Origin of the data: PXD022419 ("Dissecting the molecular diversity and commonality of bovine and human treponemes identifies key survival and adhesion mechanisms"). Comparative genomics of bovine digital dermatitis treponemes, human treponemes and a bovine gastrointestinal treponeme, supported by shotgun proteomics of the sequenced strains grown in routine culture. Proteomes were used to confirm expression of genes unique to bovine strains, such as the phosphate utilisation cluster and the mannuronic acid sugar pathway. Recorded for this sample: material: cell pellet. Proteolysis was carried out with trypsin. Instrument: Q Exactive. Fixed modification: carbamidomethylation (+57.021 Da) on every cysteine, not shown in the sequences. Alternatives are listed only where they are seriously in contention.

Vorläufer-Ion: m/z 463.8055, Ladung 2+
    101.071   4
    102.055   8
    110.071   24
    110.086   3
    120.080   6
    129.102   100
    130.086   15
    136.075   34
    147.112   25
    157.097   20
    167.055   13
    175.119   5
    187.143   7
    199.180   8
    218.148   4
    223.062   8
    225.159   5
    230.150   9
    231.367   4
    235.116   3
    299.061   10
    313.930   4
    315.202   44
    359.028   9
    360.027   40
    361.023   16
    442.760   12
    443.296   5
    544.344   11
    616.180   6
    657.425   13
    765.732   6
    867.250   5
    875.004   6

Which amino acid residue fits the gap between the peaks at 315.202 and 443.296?
The spacing comes out at 128.094. That corresponds to lysine (K), residue mass 128.095.

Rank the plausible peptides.
GVLLTKPAK (prob. 99%)

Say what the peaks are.
129.102: a2
130.086: y1-NH3
147.112: y1
157.097: b2
218.148: y2
230.150: internal TK
315.202: y3
443.296: y4
544.344: y5
657.425: y6

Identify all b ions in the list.
b2.

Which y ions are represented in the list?
y1, y2, y3, y4, y5 and y6.